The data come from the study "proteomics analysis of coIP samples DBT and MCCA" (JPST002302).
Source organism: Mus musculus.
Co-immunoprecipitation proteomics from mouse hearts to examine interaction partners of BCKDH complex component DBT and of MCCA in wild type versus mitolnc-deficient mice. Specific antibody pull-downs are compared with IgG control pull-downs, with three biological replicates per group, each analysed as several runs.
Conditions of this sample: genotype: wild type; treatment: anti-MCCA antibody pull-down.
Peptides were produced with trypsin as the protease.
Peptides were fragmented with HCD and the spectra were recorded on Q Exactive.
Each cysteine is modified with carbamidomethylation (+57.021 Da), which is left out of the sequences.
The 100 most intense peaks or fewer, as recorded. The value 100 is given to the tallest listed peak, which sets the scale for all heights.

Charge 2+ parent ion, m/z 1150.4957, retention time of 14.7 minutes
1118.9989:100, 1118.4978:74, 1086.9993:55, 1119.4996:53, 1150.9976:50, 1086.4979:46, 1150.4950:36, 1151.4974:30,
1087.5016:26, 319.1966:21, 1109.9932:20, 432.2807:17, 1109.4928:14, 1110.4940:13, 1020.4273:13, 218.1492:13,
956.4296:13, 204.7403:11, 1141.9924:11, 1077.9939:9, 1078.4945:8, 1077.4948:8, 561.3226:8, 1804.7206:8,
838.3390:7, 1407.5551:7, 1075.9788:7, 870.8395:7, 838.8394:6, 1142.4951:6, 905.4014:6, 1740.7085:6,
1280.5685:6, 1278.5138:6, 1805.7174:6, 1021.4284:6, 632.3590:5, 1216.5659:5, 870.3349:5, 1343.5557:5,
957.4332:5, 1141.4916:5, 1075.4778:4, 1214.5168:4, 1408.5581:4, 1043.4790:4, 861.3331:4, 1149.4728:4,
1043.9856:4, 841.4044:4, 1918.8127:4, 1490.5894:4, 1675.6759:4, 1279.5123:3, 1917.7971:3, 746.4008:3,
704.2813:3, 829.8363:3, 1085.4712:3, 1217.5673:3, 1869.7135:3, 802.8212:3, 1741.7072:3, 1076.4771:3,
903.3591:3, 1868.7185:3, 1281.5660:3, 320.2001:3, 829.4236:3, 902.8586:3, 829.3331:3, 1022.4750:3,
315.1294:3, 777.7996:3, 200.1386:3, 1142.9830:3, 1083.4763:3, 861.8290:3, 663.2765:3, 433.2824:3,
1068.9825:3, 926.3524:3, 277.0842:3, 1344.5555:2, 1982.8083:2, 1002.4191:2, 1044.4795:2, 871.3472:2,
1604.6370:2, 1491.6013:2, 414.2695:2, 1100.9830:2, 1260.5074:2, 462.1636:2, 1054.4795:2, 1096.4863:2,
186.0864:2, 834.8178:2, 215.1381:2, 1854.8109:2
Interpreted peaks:
ion	m/z
y2-H2O	200.1386
y2	218.1492
b2	277.0842
int(NAE)	315.1294
y3	319.1966
y3 13C	320.2001
y4-H2O	414.2695
y4	432.2807
y4 13C	433.2824
int(EM[Oxidation]NA)	462.1636
y5	561.3226
y6	632.3590
b5	663.2765
b11(2+)	704.2813
y7	746.4008
b12(2+)	777.7996
b13(2+)	834.8178
b7-CH4SO	841.4044
b14-H2O(2+)	861.3331
b14-H2O(2+) 13C	861.8290
b14(2+)	870.3349
b14(2+) 13C	870.8395
b14(2+) 13C2	871.3472
b7	905.4014
b15-NH3(2+)	926.3524
b8-CH4SO	956.4296
b8-CH4SO 13C	957.4332
b8-H2O	1002.4191
b8	1020.4273
b8 13C	1021.4284
y9	1022.4750
b9-CH4SO	1085.4712
prec-CH4SO(2+)	1118.4978
prec-CH4SO(2+) 13C	1118.9989
prec-CH4SO(2+) 13C2	1119.4996
prec-H2O(2+)	1141.4916
prec-NH3(2+)	1141.9924
prec-NH3(2+) 13C	1142.4951
prec(2+)	1150.4950
prec(2+) 13C	1150.9976
prec(2+) 13C2	1151.4974
b10-CH4SO	1214.5168
y11-CH4SO	1216.5659
y11-CH4SO 13C	1217.5673
b10-H2O	1260.5074
b10	1278.5138
b10 13C	1279.5123
y11	1280.5685
y11 13C	1281.5660
b11-CH4SO	1343.5557
b11-CH4SO 13C	1344.5555
b11	1407.5551
b11 13C	1408.5581
b12-CH4SO	1490.5894
b12-CH4SO 13C	1491.6013
b13-CH4SO	1604.6370
b14-CH4SO	1675.6759
b15-CH4SO	1804.7206
b15-CH4SO 13C	1805.7174
b15	1868.7185
b15 13C	1869.7135
b16-CH4SO	1917.7971
b16-CH4SO 13C	1918.8127
Interpretation: EM[Oxidation]TERLEDEEEM[Oxidation]NAELTAK (99%)
Modifications: oxidation on M2 and oxidation on M12
Chemical formula: C91H150N24O41S2
Calculated monoisotopic mass: 2298.9832 Da
Observed mass: 2298.977 Da